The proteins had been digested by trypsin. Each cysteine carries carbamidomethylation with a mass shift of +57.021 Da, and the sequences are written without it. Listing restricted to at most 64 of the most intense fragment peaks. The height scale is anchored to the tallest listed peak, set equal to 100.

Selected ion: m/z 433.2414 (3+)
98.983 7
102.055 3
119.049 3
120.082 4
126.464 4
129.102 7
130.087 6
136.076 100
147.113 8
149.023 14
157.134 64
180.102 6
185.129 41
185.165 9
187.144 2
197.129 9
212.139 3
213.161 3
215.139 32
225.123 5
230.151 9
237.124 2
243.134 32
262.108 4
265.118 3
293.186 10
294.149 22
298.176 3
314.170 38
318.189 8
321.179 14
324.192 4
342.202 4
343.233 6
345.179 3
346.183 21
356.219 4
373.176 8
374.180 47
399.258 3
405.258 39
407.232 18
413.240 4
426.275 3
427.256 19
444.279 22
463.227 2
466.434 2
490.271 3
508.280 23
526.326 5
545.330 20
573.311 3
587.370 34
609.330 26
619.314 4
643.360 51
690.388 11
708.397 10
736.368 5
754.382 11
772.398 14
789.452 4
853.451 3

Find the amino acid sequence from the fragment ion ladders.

Precursor record: m/z 433.2414 | charge 3+ | neutral mass 1296.702 Da.

y ladder, starting at 19.018 for water plus a proton, read from the C-terminus:
y1 147.113: +128.095 = K
y2 294.149: +147.036 = M(+15.99)
y3 407.232: +113.083 = L/I
y4 508.280: +101.048 = T
y5 609.330: +101.050 = T
y6 772.398: +163.068 = Y
From the last y ion to the whole peptide (MH+): 525.31 = residues left unassigned

b series | from N-terminus | start H+ (1.007):
b2 185.129: +184.122 = a gap, perhaps A + L/I
b3 314.170: +129.041 = E
b4 427.256: +113.086 = L/I
b5 526.326: +99.070 = V

Result: (184.122 Da)ELVYTTLM[Oxidation]K, incomplete where a mass is shown. L is written for L/I.

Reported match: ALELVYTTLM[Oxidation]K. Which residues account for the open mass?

184.122 = AL (calculated 184.121)
Total: 1296.700 Da calculated, 1296.702 Da from the precursor.

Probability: 99%
Annotation: 102.055 is imm E, 129.102 is y1-H2O, 130.087 is y1-NH3, 136.076 is imm Y, 147.113 is y1, 157.134 is a2, 185.129 is b2, 185.165 is int LV-CO, 187.144 is int TL-CO, 197.129 is int TL-H2O, 213.161 is int LV, 215.139 is int TL, 225.123 is int LE-H2O, 230.151 is y2-CH4SO, 237.124 is int YT-CO, 243.134 is int LE, 265.118 is int YT, 294.149 is y2, 314.170 is b3, 324.192 is int ELV-H2O, 342.202 is int ELV, 343.233 is y3-CH4SO, 356.219 is int LEL, 399.258 is a4, 407.232 is y3, 427.256 is b4, 444.279 is y4-CH4SO, 490.271 is y4-H2O, 508.280 is y4, 526.326 is b5, 545.330 is y5-CH4SO, 609.330 is y5, 708.397 is y6-CH4SO, 754.382 is y6-H2O, 772.398 is y6, 853.451 is y7-H2O